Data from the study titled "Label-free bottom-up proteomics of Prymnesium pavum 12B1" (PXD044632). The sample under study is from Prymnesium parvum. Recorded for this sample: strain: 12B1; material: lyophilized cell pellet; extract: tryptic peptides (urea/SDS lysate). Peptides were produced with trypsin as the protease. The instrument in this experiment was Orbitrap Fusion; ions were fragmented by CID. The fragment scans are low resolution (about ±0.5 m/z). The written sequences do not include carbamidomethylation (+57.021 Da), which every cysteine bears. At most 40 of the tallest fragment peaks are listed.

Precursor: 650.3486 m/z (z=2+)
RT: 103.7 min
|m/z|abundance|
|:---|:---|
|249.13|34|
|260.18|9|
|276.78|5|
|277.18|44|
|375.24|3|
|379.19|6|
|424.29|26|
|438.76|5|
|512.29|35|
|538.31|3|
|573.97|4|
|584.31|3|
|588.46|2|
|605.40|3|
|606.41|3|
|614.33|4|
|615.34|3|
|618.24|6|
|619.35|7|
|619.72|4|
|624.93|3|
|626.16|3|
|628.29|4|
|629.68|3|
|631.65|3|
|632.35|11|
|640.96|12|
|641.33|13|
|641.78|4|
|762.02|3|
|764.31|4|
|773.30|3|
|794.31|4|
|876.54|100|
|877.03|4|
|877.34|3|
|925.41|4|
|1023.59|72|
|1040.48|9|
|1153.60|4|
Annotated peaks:
y2 +IK	260.18
y3 +D	375.24
y4 +Y	538.31
y7 +PQI	876.54
y7^2	438.76
y8 +F	1023.59
y8^2	512.29
b2 +LY	277.18
b3 +F	424.29
b7	925.41
b8 +D	1040.48
b9 +I	1153.60
b5-NH3	632.35
a2	249.13
precursor-H2O^2	641.33
Top hit: LYFPQIYDIK (99%)
Molecular formula: C65H94N12O16; Calculated monoisotopic mass: 1298.6911 Da; Precursor mass error: -6.5 ppm; Intensity explained: 78%; Backbone bonds with an ion: 6 of 9; Protein's organism: Prymnesium parvum; Order not shown by the fragments: L1-Y2, P4-I6